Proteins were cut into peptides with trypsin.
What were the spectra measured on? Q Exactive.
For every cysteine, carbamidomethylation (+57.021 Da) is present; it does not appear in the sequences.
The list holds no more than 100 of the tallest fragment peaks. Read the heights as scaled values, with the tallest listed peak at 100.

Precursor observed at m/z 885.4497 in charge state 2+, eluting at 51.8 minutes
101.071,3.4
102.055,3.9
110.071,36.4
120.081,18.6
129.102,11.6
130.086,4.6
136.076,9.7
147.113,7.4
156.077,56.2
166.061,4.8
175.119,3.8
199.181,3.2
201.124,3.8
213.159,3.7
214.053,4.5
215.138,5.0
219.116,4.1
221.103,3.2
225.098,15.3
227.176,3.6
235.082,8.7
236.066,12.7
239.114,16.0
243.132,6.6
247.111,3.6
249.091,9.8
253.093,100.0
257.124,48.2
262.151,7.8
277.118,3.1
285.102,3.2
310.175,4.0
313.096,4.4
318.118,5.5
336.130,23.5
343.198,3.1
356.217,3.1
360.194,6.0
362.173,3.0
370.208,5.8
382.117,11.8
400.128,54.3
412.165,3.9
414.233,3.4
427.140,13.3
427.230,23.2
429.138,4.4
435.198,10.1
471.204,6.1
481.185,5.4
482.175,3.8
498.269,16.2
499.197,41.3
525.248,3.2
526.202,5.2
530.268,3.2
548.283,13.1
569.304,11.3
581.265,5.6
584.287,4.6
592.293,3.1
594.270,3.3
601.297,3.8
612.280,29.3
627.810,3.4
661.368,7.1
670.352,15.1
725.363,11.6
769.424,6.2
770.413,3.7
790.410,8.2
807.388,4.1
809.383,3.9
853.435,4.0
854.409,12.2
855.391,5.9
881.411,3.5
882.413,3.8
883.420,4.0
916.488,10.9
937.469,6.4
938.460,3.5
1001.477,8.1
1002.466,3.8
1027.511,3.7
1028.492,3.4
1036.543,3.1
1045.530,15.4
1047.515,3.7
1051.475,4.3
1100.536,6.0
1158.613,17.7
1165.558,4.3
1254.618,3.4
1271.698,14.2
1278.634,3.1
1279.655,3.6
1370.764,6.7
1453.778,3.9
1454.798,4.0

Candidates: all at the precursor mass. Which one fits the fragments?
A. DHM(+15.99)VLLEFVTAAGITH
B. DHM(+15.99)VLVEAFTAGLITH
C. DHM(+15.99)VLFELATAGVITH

Choice A (DHM(+15.99)VLLEFVTAAGITH). The number of matched b and y ions is 22 for A, 11 for B and 12 for C.

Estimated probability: 99%
Peak annotations: b2 253.09, y1 156.08, b3 400.13, y2 257.12, b4 499.20, imm. H 110.07, b5 612.28, b3-CH4SO 336.13, y4 427.23, imm. F 120.08, y11 1158.61, y5 498.27, y2-H2O 239.11, y10 1045.53, a2 225.10, y7 670.35, y12 1271.70, b5-CH4SO 548.28, b7 854.41, b3-H2O 382.12, b6 725.36, y6 569.30, y9 916.49, b4-CH4SO 435.20, b2-H2O 235.08, b7-CH4SO 790.41, b8 1001.48, b6-CH4SO 661.37, y13 1370.76, LE internal 243.13, y8 769.42, a4 471.20, b9 1100.54, M(+15.99)VL internal 360.19, y3 370.21, b4-H2O 481.19, IT internal 215.14, a5 584.29, M(+15.99)V-CO internal 219.12, imm. E 102.06, b10++ 601.30, VT internal 201.12, y10-H2O 1027.51, VL internal 213.16, LL internal 227.18, M(+15.99)V internal 247.11, b11-H2O++ 627.81, b11-H2O 1254.62, b5-H2O 594.27, HM(+15.99) internal 285.10, LL-CO internal 199.18, VTAA internal 343.20, LLE internal 356.22, EF internal 277.12, b9-CH4SO 1036.54, b10-H2O++ 592.29